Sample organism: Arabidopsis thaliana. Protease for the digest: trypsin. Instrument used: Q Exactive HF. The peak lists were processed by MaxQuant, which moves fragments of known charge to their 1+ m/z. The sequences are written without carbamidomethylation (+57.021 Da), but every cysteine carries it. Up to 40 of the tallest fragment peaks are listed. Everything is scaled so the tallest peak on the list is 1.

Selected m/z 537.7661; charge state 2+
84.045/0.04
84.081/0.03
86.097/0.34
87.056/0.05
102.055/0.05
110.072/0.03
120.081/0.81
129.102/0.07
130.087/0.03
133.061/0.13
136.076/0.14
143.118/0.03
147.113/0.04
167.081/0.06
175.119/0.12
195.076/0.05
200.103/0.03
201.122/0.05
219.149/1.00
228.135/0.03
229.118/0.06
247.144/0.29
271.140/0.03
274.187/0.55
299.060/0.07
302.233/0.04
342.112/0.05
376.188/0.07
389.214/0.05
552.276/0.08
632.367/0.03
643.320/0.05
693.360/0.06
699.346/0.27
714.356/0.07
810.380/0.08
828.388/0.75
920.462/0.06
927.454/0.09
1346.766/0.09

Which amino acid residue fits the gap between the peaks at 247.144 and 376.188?
The gap equals 129.044 and corresponds to glutamate (E), which has a residue mass of 129.043.

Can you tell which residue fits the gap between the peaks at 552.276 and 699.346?
Here the gap is 147.070, a match for phenylalanine (F) with its residue mass of 147.068.

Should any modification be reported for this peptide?
Modifications to report: none.

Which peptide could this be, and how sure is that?
1. FVEFYDVR 99%

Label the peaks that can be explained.
mz,ion
219.149,a2+
120.081,immonium F
828.388,y6+
274.187,y2+
247.144,b2+
699.346,y5+
136.076,immonium Y
175.119,y1+
927.454,y7+
810.380,y6-H2O+
552.276,y4+
376.188,b3+
229.118,internal VE
389.214,y3+
102.055,immonium E
201.122,internal VE-CO
84.045,immonium E-H2O

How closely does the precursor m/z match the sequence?
The mass error is -0.5 ppm, as the calculated m/z is 537.7664.

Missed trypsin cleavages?
None present.

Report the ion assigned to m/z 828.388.
Peak at m/z 828.388, assigned y6+: the last 6 residues (EFYDVR), charge 1+.

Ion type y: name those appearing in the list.
y1, y2, y3, y4, y5, y6 and y7.